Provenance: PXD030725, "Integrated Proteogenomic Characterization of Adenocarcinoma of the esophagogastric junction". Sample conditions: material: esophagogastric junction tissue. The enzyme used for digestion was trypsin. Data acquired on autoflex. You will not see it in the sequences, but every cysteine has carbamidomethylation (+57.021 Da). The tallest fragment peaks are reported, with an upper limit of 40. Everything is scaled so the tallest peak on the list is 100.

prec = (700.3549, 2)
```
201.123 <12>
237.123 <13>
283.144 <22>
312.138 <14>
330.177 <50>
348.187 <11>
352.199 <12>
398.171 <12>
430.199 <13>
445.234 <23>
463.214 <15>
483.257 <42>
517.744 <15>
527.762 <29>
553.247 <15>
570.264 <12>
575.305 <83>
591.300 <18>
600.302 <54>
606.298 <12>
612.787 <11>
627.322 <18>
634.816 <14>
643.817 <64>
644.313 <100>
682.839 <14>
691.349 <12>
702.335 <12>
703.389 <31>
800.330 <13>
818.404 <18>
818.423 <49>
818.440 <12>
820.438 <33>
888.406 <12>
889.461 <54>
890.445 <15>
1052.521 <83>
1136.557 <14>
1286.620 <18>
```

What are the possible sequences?
- LSFYADKPETTK (prob. 0.99)

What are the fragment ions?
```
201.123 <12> b2
237.123 <13> ?
283.144 <22> ?
312.138 <14> ?
330.177 <50> b3-H2O
348.187 <11> b3
352.199 <12> y6^2
398.171 <12> int(SFY)
430.199 <13> ?
445.234 <23> y8^2
463.214 <15> ?
483.257 <42> ?
517.744 <15> b9-NH3^2
527.762 <29> ?
553.247 <15> ?
570.264 <12> ?
575.305 <83> y5
591.300 <18> y10-H2O^2
600.302 <54> y10^2
606.298 <12> ?
612.787 <11> ?
627.322 <18> ?
634.816 <14> y11-H2O^2
643.817 <64> y11^2
644.313 <100> y11^2 iso1
682.839 <14> ?
691.349 <12> prec-H2O^2
702.335 <12> ?
703.389 <31> y6
800.330 <13> ?
818.404 <18> ?
818.423 <49> y7
818.440 <12> ?
820.438 <33> ?
888.406 <12> ?
889.461 <54> y8
890.445 <15> ?
1052.521 <83> y9
1136.557 <14> ?
1286.620 <18> y11
```

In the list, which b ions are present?
b2 and b3.

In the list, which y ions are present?
y5, y6, y7, y8, y9, y10 and y11.

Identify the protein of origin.
Alpha-1-acid glycoprotein 2 (ORM2, P19652), residues 142 to 153.